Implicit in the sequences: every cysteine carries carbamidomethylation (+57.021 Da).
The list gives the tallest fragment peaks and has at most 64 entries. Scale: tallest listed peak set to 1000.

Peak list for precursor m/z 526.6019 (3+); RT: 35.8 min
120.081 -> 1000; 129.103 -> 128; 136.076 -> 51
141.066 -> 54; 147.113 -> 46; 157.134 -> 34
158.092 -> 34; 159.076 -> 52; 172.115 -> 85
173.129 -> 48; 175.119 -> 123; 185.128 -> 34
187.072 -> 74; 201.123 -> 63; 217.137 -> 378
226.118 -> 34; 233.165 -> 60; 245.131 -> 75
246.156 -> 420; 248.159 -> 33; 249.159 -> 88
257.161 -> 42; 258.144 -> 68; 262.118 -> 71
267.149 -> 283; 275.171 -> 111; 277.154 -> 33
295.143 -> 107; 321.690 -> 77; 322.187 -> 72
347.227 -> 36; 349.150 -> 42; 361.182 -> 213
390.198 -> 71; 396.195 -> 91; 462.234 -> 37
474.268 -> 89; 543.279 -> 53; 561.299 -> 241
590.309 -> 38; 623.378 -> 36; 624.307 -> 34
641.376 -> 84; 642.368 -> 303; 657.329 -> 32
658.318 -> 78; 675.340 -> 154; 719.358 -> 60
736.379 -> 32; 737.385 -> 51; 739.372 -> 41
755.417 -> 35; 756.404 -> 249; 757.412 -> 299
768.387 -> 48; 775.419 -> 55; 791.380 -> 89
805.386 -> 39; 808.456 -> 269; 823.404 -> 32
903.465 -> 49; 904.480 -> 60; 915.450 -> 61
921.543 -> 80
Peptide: ADIKDVNFNSLDAR, 99%
Mods: none; Intensity explained: 39%; Cleavages seen: 8 of 13; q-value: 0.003; Species: Psylliodes chrysocephalus; Precursor neutral mass: 1576.784 Da; Order not fixed by the main ion series: A1-D2, I3-D5, V6-F8
Interpreted peaks: immonium F = 120.081; y1-NH3 = 158.092; a2 = 159.076; y1 = 175.119; b2 = 187.072; y2 = 246.156; internal FNS = 349.150; y3 = 361.182; internal FNSL = 462.234; y4 = 474.268; b5 = 543.279; y5 = 561.299; y6-H2O = 657.329; y6-NH3 = 658.318; y6 = 675.340; y7-NH3 = 805.386; b8 = 903.465
Looks chimeric with: MLGQYLVTK (2+), giving y1 = 147.113; b2 = 245.131; y2 = 248.159; y3 = 347.227; y5 = 623.378; y7 = 808.456; y8 = 921.543

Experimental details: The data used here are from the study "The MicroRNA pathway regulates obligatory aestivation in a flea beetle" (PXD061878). The sample was obtained from Psylliodes chrysocephalus. Whole bodies of four females pooled, urea/thiourea extraction, chloroform/methanol precipitation, trypsin digestion in RapiGest, C18 StageTip cleanup; nano-LC reversed phase on Q Exactive HF, data-dependent top-10 HCD, label-free quantification in MaxQuant. Experimental condition: material: whole body, adult females (pool of 4). Proteins were subjected to digestion with trypsin. Spectra were acquired by HCD fragmentation.